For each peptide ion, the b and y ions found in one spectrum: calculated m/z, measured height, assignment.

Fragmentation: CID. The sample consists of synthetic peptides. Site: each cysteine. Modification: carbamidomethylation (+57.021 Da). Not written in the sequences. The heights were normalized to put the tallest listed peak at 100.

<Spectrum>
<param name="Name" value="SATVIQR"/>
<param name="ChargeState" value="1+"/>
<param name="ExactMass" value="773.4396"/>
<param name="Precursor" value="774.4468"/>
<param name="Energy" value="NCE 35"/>
<peakList>
<ion m_z="260.124" height="34" ion="b3"/>
<ion m_z="303.178" height="38" ion="y2"/>
<ion m_z="359.193" height="100" ion="b4"/>
<ion m_z="416.262" height="48" ion="y3"/>
<ion m_z="472.277" height="79" ion="b5"/>
<ion m_z="515.330" height="55" ion="y4"/>
<ion m_z="600.335" height="31" ion="b6"/>
<ion m_z="616.378" height="45" ion="y5"/>
<ion m_z="687.415" height="21" ion="y6"/>
</peakList>
</Spectrum>

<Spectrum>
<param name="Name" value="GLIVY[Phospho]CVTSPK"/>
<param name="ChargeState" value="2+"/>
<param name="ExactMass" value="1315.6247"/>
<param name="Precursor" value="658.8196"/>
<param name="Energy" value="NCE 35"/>
<peakList>
<ion m_z="244.166" height="10" ion="y2"/>
<ion m_z="284.197" height="27" ion="b3"/>
<ion m_z="331.198" height="49" ion="y3"/>
<ion m_z="383.265" height="16" ion="b4"/>
<ion m_z="432.245" height="27" ion="y4"/>
<ion m_z="517.225" height="23" ion="y8^2"/>
<ion m_z="531.314" height="3" ion="y5"/>
<ion m_z="573.767" height="100" ion="y9^2"/>
<ion m_z="626.295" height="14" ion="b5"/>
<ion m_z="630.309" height="7" ion="y10^2"/>
<ion m_z="691.344" height="12" ion="y6"/>
<ion m_z="786.326" height="2" ion="b6"/>
<ion m_z="885.394" height="7" ion="b7"/>
<ion m_z="934.374" height="77" ion="y7"/>
<ion m_z="986.442" height="58" ion="b8"/>
<ion m_z="1033.442" height="72" ion="y8"/>
<ion m_z="1073.474" height="17" ion="b9"/>
<ion m_z="1146.526" height="5" ion="y9"/>
<ion m_z="1170.526" height="1" ion="b10"/>
</peakList>
</Spectrum>

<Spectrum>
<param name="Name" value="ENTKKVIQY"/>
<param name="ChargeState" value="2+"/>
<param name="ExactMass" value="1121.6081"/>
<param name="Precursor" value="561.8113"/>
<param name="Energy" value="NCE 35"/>
<peakList>
<ion m_z="182.081" height="9" ion="y1"/>
<ion m_z="244.093" height="8" ion="b2"/>
<ion m_z="310.140" height="29" ion="y2"/>
<ion m_z="325.697" height="3" ion="y5^2"/>
<ion m_z="345.140" height="4" ion="b3"/>
<ion m_z="389.745" height="4" ion="y6^2"/>
<ion m_z="407.245" height="14" ion="b7^2"/>
<ion m_z="423.224" height="19" ion="y3"/>
<ion m_z="440.269" height="30" ion="y7^2"/>
<ion m_z="471.274" height="100" ion="b8^2"/>
<ion m_z="473.235" height="4" ion="b4"/>
<ion m_z="497.290" height="37" ion="y8^2"/>
<ion m_z="522.292" height="8" ion="y4"/>
<ion m_z="601.330" height="8" ion="b5"/>
<ion m_z="650.387" height="37" ion="y5"/>
<ion m_z="700.399" height="20" ion="b6"/>
<ion m_z="778.482" height="34" ion="y6"/>
<ion m_z="813.483" height="56" ion="b7"/>
<ion m_z="879.530" height="28" ion="y7"/>
<ion m_z="941.541" height="9" ion="b8"/>
<ion m_z="993.573" height="1" ion="y8"/>
</peakList>
</Spectrum>

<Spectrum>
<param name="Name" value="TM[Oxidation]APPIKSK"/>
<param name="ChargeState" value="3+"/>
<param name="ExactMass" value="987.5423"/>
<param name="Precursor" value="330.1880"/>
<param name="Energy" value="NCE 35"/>
<peakList>
<ion m_z="147.113" height="2" ion="y1"/>
<ion m_z="234.145" height="4" ion="y2"/>
<ion m_z="249.090" height="12" ion="b2"/>
<ion m_z="286.692" height="6" ion="y5^2"/>
<ion m_z="320.127" height="5" ion="b3"/>
<ion m_z="335.218" height="15" ion="y6^2"/>
<ion m_z="362.240" height="12" ion="y3"/>
<ion m_z="370.737" height="100" ion="y7^2"/>
<ion m_z="378.210" height="3" ion="b7^2"/>
<ion m_z="417.180" height="6" ion="b4"/>
<ion m_z="421.726" height="6" ion="b8^2"/>
<ion m_z="444.255" height="29" ion="y8^2"/>
<ion m_z="475.324" height="4" ion="y4"/>
<ion m_z="514.233" height="4" ion="b5"/>
<ion m_z="572.377" height="29" ion="y5"/>
<ion m_z="669.429" height="3" ion="y6"/>
</peakList>
</Spectrum>

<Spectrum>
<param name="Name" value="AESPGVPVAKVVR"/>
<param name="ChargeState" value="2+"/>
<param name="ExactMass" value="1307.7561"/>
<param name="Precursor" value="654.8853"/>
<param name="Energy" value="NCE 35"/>
<peakList>
<ion m_z="201.087" height="1" ion="b2"/>
<ion m_z="288.119" height="2" ion="b3"/>
<ion m_z="373.256" height="3" ion="y3"/>
<ion m_z="385.172" height="8" ion="b4"/>
<ion m_z="434.292" height="2" ion="y8^2"/>
<ion m_z="442.193" height="1" ion="b5"/>
<ion m_z="462.803" height="2" ion="y9^2"/>
<ion m_z="501.351" height="2" ion="y4"/>
<ion m_z="511.329" height="71" ion="y10^2"/>
<ion m_z="541.262" height="13" ion="b6"/>
<ion m_z="554.846" height="63" ion="y11^2"/>
<ion m_z="572.388" height="4" ion="y5"/>
<ion m_z="619.367" height="2" ion="y12^2"/>
<ion m_z="671.456" height="1" ion="y6"/>
<ion m_z="768.509" height="100" ion="y7"/>
<ion m_z="867.577" height="3" ion="y8"/>
<ion m_z="924.599" height="4" ion="y9"/>
<ion m_z="1021.652" height="10" ion="y10"/>
<ion m_z="1108.684" height="3" ion="y11"/>
<ion m_z="1134.652" height="2" ion="b12"/>
</peakList>
</Spectrum>